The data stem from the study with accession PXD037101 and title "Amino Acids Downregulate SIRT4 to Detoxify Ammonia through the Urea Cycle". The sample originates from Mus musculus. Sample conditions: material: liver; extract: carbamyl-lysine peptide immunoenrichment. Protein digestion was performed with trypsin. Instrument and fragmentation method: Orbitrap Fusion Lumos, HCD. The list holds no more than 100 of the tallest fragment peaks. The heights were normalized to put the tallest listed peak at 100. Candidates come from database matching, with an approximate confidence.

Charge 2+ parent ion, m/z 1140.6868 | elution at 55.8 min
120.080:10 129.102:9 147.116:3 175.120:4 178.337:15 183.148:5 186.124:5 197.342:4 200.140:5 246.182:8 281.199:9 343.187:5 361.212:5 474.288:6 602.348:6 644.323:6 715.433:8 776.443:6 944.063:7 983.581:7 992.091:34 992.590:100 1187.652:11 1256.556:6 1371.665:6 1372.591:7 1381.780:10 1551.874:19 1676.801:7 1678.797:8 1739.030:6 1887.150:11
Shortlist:
1) GKLPPGPTPLPIIGNILQIDVK	fairly confident
Modifications: none
Elemental formula: C107H182N26O28
Mass error: -1.2 ppm
Backbone bonds with an ion: 7 of 21
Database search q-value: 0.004
Precursor neutral mass: 2279.359 Da
Assigned peaks: 147.116 is y1, 246.182 is y2, 361.212 is y3, 474.288 is y4, 602.348 is y5, 715.433 is y6, 186.124 is b2, 129.102 is y1-H2O, 281.199 is b3-H2O